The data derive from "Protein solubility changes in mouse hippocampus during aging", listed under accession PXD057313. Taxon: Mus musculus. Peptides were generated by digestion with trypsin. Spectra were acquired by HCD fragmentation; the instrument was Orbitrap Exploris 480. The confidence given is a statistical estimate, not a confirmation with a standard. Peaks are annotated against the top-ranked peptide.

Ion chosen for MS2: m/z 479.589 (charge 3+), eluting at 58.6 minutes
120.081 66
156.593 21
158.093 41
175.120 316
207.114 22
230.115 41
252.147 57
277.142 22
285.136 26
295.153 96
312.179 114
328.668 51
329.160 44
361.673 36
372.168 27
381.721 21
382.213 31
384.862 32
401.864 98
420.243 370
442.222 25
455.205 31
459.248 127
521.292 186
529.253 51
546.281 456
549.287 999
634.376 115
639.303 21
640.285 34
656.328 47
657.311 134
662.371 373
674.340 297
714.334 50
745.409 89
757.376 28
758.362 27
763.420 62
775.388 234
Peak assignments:
175.120 → y1+ +R
312.179 → y2+ +H
156.593 → y2++
459.248 → y3+ +F
546.281 → y4+ +S
674.340 → y5+ +Q
775.388 → y6+ +T
420.243 → b1+ +(tmtpro)-D
549.287 → b2+ +E
662.371 → b3+ +L
763.420 → b4+ +T
158.093 → y1-NH3+
295.153 → y2-NH3+
442.222 → y3-NH3+
529.253 → y4-NH3+
656.328 → y5-H2O+
657.311 → y5-NH3+
328.668 → y5-H2O++
329.160 → y5-NH3++
757.376 → y6-H2O+
758.362 → y6-NH3+
745.409 → b4-H2O+
521.292 → a2+
634.376 → a3+
230.115 → int TQ
285.136 → int FH
372.168 → int SFH
120.081 → imm(F)
Proposed peptide: (tmtpro)-DELTQSFHR
How sure: 0.99
Chemical formula: C56[13C]7H98N16[15N]2O20 | Theoretical neutral mass: 1435.7380 Da | Protein match: GRB2-associated and regulator of MAPK protein (Garem1, Q3UFT3) | Protein positions: 377-385 | Taxon: Mus musculus | Observed mass: 1435.745 Da